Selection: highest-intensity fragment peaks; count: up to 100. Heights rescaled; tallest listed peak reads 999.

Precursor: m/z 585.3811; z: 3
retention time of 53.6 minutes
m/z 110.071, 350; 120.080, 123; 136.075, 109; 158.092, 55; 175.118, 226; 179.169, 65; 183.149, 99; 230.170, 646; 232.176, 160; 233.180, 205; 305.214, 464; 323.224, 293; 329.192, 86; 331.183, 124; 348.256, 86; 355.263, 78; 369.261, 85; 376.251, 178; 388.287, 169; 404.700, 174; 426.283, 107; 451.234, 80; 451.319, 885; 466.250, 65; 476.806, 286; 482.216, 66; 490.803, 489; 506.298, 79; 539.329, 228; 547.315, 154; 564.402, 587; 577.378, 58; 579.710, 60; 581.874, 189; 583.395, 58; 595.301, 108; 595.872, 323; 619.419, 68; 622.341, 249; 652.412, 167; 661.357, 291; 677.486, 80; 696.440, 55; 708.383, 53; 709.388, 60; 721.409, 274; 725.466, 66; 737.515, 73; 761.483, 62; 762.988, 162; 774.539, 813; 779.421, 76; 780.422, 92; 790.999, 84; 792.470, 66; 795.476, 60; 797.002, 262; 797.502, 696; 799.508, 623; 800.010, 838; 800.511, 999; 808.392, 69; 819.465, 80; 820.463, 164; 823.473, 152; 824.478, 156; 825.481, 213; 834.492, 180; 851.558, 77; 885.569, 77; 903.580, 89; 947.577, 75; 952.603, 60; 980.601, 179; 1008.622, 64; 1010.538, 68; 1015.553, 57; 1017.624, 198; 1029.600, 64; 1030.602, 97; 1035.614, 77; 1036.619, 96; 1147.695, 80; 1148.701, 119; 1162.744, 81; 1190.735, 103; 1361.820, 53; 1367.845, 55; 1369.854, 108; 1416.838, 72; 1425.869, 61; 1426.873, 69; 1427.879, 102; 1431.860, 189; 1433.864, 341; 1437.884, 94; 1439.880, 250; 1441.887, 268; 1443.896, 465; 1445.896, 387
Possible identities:
  [+304.2071]-K[+304.2071]NEPIIK[+304.2071] (confidence 0.95)
PTMs: a TMTpro tag on the N-terminus, a TMTpro tag on K1 and a TMTpro tag on K7 | Monoisotopic mass: 1753.1283 Da | Matched intensity: 27% | Cleavages seen: 6 of 6 | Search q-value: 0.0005 | Measured neutral mass: 1753.121 Da | Order not fixed by the main ion series: none
Assignments: y1 at 451.319, y2 at 564.402, y3 at 677.486, y4 at 774.539, y5 at 903.580, y6 at 1017.624, b1 at 737.515, b1²⁺ at 369.261, b2 at 851.558, b2²⁺ at 426.283, b3 at 980.601, b3²⁺ at 490.803, b4²⁺ at 539.329, b5 at 1190.735, b5²⁺ at 595.872, b6²⁺ at 652.412, y5-H2O at 885.569, a3 at 952.603, a5 at 1162.744, precursor-NH3³⁺ at 579.710, intact tag at 305.214
Further peaks fit a co-eluting peptide: [+304.2071]-AGNNM[+15.9949]LLVGVHGPR (3+, m/z 585.66): y1 at 175.118, y3 at 329.192, y4 at 466.250, b3 at 547.315, y6 at 622.341, b4 at 661.357, y7 at 721.409, b5 at 808.392, y8 at 834.492, y9 at 947.577

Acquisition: The sample comes from Homo sapiens. Proteins were proteolysed with trypsin. Spectra from Orbitrap Exploris 480, fragmentation method HCD.